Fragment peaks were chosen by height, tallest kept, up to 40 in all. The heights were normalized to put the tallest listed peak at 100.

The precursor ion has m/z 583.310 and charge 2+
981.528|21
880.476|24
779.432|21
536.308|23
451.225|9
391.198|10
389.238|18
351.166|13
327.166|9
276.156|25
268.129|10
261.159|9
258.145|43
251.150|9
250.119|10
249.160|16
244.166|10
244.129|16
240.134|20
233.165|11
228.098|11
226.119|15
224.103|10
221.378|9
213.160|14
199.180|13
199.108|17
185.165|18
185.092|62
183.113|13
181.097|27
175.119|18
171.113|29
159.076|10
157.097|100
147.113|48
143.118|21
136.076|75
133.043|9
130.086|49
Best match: SPTTGSVFIEK
Confidence: 99%
Chemical formula: C52H84N12O18; Calculated mass: 1164.6027 Da; Bond coverage: 7 of 10; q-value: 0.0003; Neutral mass: 1164.605 Da; Residues the ladder does not order: S1-P2, G5-V7
Fragment annotation: y1-NH3 130.086, y1 147.113, a2 157.097, int(TG) 159.076, int(PT-CO) 171.113, int(PT-H2O) 181.097, b2 185.092, int(PT) 199.108, int(GSV-H2O) 226.119, int(FI-CO) 233.165, int(GSV) 244.129, a3 258.145, int(FI) 261.159, b3-H2O 268.129, y2 276.156, y3 389.238, int(GSVF) 391.198, y4 536.308, y7 779.432, y8 880.476, y9 981.528

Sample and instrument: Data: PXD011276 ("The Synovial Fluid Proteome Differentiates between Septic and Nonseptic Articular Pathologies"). The sample comes from Equus caballus. Experimental condition: material: synovial fluid; health: healthy; collection: post mortem, abattoir; extract: ProteoMiner low-abundance protein enrichment, on-bead tryptic digest. Protease: trypsin. The mass spectrometer used for acquisition was Q Exactive.